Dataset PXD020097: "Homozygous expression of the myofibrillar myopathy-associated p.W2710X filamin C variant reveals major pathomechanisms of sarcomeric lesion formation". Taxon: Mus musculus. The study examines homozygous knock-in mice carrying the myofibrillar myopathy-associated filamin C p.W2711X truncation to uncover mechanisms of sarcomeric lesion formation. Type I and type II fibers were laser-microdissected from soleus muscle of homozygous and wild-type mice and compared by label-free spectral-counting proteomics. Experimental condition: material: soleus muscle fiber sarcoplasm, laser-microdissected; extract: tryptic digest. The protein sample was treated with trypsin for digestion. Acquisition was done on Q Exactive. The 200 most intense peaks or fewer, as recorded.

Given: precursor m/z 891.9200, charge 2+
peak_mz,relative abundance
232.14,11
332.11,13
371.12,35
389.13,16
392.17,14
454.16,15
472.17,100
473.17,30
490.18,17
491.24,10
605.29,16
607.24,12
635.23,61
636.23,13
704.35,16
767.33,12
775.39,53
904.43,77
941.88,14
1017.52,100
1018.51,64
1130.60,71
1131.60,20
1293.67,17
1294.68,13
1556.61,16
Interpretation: [+27.9949]-SDTGTYIIEAVNVC[+57.0215]GR [85%]
Theoretical neutral mass: 1781.8254 Da; Precursor mass error: +0.0 ppm; Intensity explained: 92%; Backbone bonds with an ion: 12 of 15; Species: Mus musculus; Order taken from the database: S1-T3, G15-R16
Marked peaks: 232.14 [y2], 332.11 [b3], 371.12 [b4-H2O], 389.13 [b4], 392.17 [y3], 472.17 [b5-H2O], 473.17 [b5-H2O 13C], 490.18 [b5], 491.24 [y4], 605.29 [y5], 635.23 [b6-H2O], 636.23 [b6-H2O 13C], 704.35 [y6], 775.39 [y7], 904.43 [y8], 1017.52 [y9], 1018.51 [y9 13C], 1130.60 [y10], 1131.60 [y10 13C], 1293.67 [y11], 1294.68 [y11 13C]